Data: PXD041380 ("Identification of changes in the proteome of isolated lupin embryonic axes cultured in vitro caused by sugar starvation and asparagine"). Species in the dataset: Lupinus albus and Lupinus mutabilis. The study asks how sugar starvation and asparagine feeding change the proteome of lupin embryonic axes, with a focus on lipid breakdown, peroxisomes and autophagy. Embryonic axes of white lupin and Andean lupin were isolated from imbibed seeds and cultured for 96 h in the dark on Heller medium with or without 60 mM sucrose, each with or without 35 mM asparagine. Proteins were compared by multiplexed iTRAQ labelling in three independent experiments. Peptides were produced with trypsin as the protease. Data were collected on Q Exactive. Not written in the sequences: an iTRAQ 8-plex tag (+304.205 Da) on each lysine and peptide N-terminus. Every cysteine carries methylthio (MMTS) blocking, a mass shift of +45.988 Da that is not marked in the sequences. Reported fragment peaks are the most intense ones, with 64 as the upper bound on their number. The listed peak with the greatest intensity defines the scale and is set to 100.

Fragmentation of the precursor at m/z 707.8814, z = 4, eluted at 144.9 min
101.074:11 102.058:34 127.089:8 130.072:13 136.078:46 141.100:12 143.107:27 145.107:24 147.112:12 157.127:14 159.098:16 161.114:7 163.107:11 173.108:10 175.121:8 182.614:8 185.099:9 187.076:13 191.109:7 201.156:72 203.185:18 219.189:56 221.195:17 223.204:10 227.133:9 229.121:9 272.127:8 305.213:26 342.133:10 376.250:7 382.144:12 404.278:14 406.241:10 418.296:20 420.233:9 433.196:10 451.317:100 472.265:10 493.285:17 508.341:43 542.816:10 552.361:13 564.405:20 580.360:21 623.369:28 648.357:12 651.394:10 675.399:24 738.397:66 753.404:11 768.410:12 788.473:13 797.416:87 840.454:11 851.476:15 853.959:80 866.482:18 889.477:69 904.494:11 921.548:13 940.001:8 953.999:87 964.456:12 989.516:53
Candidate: LYMEARPLEEGLAEAIDDGK (99%)
Share of listed intensity explained: 49%
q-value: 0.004
Residues whose order the peaks leave open: Y2-G11
What each peak is: 136.078 immonium Y | 305.213 whole tag | 418.296 b(1) | 451.317 y(1) | 508.341 y(2) | 623.369 y(3) | 738.397 y(4) | 797.416 b(11)^2 | 851.476 y(5) | 853.959 b(12)^2 | 889.477 b(13)^2 | 953.999 b(14)^2 | 989.516 b(15)^2